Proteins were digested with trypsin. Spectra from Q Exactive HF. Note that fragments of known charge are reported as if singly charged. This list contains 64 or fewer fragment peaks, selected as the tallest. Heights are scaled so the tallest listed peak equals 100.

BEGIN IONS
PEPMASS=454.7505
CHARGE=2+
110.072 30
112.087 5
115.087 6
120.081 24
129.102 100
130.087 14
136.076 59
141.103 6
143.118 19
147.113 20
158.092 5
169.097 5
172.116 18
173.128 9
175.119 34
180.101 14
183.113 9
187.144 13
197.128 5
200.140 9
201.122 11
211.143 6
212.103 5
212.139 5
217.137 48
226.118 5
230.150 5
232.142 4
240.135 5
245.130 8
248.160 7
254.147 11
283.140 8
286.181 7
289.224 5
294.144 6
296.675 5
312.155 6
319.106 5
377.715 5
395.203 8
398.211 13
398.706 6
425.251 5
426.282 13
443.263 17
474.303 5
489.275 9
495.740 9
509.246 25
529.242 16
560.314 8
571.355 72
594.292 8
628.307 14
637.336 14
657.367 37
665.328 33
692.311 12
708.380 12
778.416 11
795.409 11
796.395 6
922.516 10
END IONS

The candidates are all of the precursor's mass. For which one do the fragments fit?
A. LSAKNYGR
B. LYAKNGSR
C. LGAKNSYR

Choice A, LSAKNYGR. b and y ions matched in the spectrum: 9 for A, 3 for B and 3 for C.

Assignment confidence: 99%
Peaks accounted for:
- 112.087: immonium R-NH3
- 136.076: immonium Y
- 158.092: y1-NH3
- 173.128: a2
- 175.119: y1
- 183.113: b2-H2O
- 201.122: b2
- 232.142: y2
- 254.147: b3-H2O
- 395.203: y3
- 398.211: y7^2
- 509.246: y4
- 637.336: y5
- 708.380: y6
- 795.409: y7